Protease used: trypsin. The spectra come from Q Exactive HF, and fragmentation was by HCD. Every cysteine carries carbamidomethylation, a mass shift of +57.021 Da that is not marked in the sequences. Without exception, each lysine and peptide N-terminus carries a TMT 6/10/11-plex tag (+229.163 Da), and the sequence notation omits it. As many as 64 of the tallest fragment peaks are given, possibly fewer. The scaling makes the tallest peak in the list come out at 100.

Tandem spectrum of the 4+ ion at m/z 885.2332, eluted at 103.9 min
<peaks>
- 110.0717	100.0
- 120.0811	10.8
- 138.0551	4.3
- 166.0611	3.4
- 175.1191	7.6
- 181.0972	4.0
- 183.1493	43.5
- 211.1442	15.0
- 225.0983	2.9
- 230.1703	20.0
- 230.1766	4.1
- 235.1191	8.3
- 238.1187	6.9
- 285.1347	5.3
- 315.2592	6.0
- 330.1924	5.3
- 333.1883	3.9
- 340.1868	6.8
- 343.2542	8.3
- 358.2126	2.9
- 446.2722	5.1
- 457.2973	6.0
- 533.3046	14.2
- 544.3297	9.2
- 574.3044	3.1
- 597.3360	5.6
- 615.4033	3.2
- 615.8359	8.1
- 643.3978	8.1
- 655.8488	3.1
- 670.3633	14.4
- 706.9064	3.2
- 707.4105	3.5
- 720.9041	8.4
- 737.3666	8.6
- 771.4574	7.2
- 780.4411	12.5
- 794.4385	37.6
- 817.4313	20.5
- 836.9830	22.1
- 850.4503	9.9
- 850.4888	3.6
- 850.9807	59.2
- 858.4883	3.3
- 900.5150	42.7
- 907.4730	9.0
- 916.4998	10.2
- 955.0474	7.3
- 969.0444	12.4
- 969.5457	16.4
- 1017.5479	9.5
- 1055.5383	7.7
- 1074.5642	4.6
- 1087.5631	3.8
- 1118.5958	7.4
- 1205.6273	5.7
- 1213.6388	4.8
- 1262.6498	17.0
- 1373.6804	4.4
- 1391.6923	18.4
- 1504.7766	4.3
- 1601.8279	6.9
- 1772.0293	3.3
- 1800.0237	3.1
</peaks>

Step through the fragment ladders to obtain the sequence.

A precursor at m/z 885.2332 with charge 4+ means a neutral mass of 3536.904 Da.

From a start of water plus a proton (19.018), the y ions read from the C-terminal end:
y1 175.1191: +156.1013 = R
y3 333.1883: +158.0692 = a mass that would fit A + S, or G + T
y4 446.2722: +113.0839 = L/I
y5 533.3046: +87.0324 = S
y6 670.3633: +137.0587 = H
y7 817.4313: +147.0680 = F
y8 916.4998: +99.0685 = V
y9 1017.5479: +101.0481 = T
y10 1118.5958: +101.0479 = T
y11 1205.6273: +87.0315 = S
y12 1262.6498: +57.0225 = G
y13 1391.6923: +129.0425 = E
y14 1504.7766: +113.0843 = L/I
y15 1601.8279: +97.0513 = P
From: last y ion; to: whole peptide (MH+); difference: 1936.08 = a stretch that the mass alone does not identify

b ladder, read from the N-terminal end, beginning with a proton (1.007):
b1 343.2542: +342.2469 = L/I with the terminal +229.16
b2 457.2973: +114.0431 = N
b3 544.3297: +87.0324 = S
b4 643.3978: +99.0681 = V
b5 771.4574: +128.0596 = Q
b6 858.4883: +87.0309 = S
b8 1074.5642: +216.0759 = a mass that would fit D + T, or E + S
b ion 1800.0237: +725.4595 = a stretch that the mass alone does not identify

Joining the ladders at b 1800.0237 and y 1601.8279: 137.07 = H

That gives LNSVQS[216.0759 Da][725.4595 Da]HPLEGSTTVFHSL[158.0692 Da]R; these steps do not settle the rest. L = Leu or Ile.

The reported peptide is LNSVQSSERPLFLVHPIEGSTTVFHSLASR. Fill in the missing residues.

SE weighs 216.075, for the gap of 216.0759.
RPLFLV weighs 725.459, for the gap of 725.4595.
AS weighs 158.069, for the gap of 158.0692.
The whole peptide comes to 3536.894 Da, against 3536.904 measured.

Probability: 0.99
Annotation: 175.1191 -> y1 | 333.1883 -> y3 | 446.2722 -> y4 | 533.3046 -> y5 | 670.3633 -> y6 | 817.4313 -> y7 | 916.4998 -> y8 | 1017.5479 -> y9 | 1118.5958 -> y10 | 1205.6273 -> y11 | 1262.6498 -> y12 | 1391.6923 -> y13 | 1504.7766 -> y14 | 1601.8279 -> y15 | 343.2542 -> b1 | 457.2973 -> b2 | 544.3297 -> b3 | 643.3978 -> b4 | 771.4574 -> b5 | 858.4883 -> b6 | 1074.5642 -> b8 | 615.8359 -> b9(2+) | 720.9041 -> b11(2+) | 794.4385 -> b12(2+) | 850.9807 -> b13(2+) | 1800.0237 -> b14 | 900.5150 -> b14(2+) | 969.0444 -> b15(2+) | 1373.6804 -> y13-H2O | 1213.6388 -> b9-NH3 | 655.8488 -> b10-NH3(2+) | 315.2592 -> a1 | 615.4033 -> a4 | 1772.0293 -> a14 | 183.1493 -> int(PL-CO) | 211.1442 -> int(PL) | 225.0983 -> int(HS) | 235.1191 -> int(HP) | 285.1347 -> int(FH) | 340.1868 -> int(PIE) | 358.2126 -> int(PLF) | 110.0717 -> imm. H | 120.0811 -> imm. F | 230.1703 -> tag ion | 969.5457 -> b15(2+) 13C